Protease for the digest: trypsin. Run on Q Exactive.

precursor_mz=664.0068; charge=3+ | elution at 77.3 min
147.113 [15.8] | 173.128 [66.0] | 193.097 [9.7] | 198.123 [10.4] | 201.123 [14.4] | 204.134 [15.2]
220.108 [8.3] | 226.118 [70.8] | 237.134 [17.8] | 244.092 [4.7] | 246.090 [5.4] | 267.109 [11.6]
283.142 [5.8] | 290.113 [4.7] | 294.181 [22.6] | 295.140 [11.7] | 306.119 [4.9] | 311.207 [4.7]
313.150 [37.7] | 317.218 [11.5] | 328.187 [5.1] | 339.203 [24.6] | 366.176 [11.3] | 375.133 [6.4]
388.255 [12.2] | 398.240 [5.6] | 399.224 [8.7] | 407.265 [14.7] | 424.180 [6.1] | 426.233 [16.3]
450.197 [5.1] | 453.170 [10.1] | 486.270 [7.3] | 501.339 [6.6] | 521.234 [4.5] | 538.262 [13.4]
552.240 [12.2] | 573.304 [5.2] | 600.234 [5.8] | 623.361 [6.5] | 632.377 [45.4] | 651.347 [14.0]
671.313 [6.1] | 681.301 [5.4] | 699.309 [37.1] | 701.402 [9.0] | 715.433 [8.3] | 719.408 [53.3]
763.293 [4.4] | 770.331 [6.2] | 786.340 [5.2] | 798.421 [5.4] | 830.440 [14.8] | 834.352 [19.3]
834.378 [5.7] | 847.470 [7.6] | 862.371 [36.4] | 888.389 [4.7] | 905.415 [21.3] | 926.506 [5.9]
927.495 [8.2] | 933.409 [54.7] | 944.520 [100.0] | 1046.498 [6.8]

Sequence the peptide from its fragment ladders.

The 3+ precursor at m/z 664.0068 corresponds to a neutral mass of 1988.999 Da.

y ions in order from the C-terminus, measured from water plus a proton (19.018):
y1 147.113: +128.095 = K
y2 294.181: +147.068 = F
y3 407.265: +113.084 = L/I
y5 632.377: +225.112 = a gap that may be P + Q (this step gives no order)
y6 719.408: +87.031 = S
y7 847.470: +128.062 = Q
y8 944.520: +97.050 = P
From the final y ion to the whole peptide (MH+): 1045.49 = residues not identified by this step

With a proton (1.007) as the starting point, the b ladder from the N-terminus reads:
b2 237.134: +236.127 = a gap that may be H + V (this step gives no order)
b3 366.176: +129.042 = E
b ion 552.240: +186.064 = a gap that may be W, or A + D, or E + G (this step gives no order)
b ion 699.309: +147.069 = F
b ion 862.371: +163.062 = Y
b ion 933.409: +71.038 = A
b ion 1046.498: +113.089 = L/I

Reading, N- to C-terminus: [gap 236.127]E[gap 186.064]FYALPQS[gap 225.112]LFK (unresolved stretches are given as masses). Each L may be isoleucine.

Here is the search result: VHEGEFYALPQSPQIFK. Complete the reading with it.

236.127 = VH (calculated 236.127)
186.064 = GE (calculated 186.064)
225.112 = PQ (calculated 225.111)
Peptide mass: 1989.000 Da (calculated).

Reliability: 99%
Matched peaks: 147.113 y1, 198.123 PQ-CO internal, 204.134 y3(2+), 226.118 PQ internal, 237.134 b2, 267.109 HE internal, 294.181 y2, 295.140 PQS-H2O internal, 313.150 PQS internal, 339.203 LPQ internal, 366.176 b3, 407.265 y3, 426.233 LPQS internal, 453.170 HEGE internal, 486.270 PQIF internal, 538.262 PQSPQ internal, 552.240 b5, 632.377 y5, 651.347 PQSPQI internal, 671.313 b12-NH3(2+), 681.301 b6-H2O, 699.309 b6, 701.402 y6-H2O, 719.408 y6, 830.440 y7-NH3, 834.378 a7, 847.470 y7, 862.371 b7, 905.415 a8, 926.506 y8-H2O, 927.495 y8-NH3, 933.409 b8, 944.520 y8, 1046.498 b9
Likely also present: TVMNELKDNDIDVIAIGK/3 at m/z 663.35, with 201.123 b2, 317.218 y3, 388.255 y4, 501.339 y5, 715.433 y7